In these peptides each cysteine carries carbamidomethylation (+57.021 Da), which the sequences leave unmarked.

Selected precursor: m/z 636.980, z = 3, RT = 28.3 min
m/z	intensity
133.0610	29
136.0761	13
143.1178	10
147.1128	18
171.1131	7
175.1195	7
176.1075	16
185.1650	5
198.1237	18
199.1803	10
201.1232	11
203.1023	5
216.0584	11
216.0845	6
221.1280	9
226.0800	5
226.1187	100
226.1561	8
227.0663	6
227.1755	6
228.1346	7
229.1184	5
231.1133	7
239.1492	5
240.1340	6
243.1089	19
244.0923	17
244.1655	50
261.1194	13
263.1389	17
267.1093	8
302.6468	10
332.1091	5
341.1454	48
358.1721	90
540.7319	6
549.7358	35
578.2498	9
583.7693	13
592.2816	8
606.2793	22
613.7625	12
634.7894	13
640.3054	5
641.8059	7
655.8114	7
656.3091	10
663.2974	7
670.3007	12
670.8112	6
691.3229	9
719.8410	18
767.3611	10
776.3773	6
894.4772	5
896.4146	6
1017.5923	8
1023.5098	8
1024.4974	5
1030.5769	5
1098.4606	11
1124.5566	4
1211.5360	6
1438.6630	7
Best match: GKNHCGIESDIVAGIPQN (confidence 99%)
Mods: only the fixed ones
Protein: Cathepsin B-like cysteine proteinase (EmCBP1, E9RH13)
Protein positions: 334-351
Neutral mass: 1907.918 Da
Order not shown by the fragments: G1-I7, S9-D10
What each peak is:
133.0610	29	y1
136.0761	13	?
143.1178	10	?
147.1128	18	?
171.1131	7	?
175.1195	7	?
176.1075	16	?
185.1650	5	?
198.1237	18	?
199.1803	10	?
201.1232	11	?
203.1023	5	?
216.0584	11	?
216.0845	6	?
221.1280	9	?
226.0800	5	?
226.1187	100	?
226.1561	8	?
227.0663	6	?
227.1755	6	?
228.1346	7	internal VAG
229.1184	5	?
231.1133	7	?
239.1492	5	?
240.1340	6	?
243.1089	19	y2-H2O
244.0923	17	y2-NH3
244.1655	50	?
261.1194	13	y2
263.1389	17	?
267.1093	8	?
302.6468	10	?
332.1091	5	internal ESD
341.1454	48	y3-NH3
358.1721	90	y3
540.7319	6	b10-H2O++
549.7358	35	b10++
578.2498	9	?
583.7693	13	?
592.2816	8	?
606.2793	22	b11++
613.7625	12	?
634.7894	13	?
640.3054	5	?
641.8059	7	?
655.8114	7	b12++
656.3091	10	b12++ M+1
663.2974	7	?
670.3007	12	?
670.8112	6	?
691.3229	9	b13++
719.8410	18	b14++
767.3611	10	b7
776.3773	6	b15++
894.4772	5	?
896.4146	6	b8
1017.5923	8	?
1023.5098	8	?
1024.4974	5	?
1030.5769	5	?
1098.4606	11	b10
1124.5566	4	y11-H2O
1211.5360	6	b11
1438.6630	7	b14

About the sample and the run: The sample derives from Echinococcus multilocularis. The sample: material: metacestode vesicle tissue; method: nanoLC C18, Q Exactive, data-dependent label-free. The protease here was trypsin. Spectra were acquired by HCD fragmentation.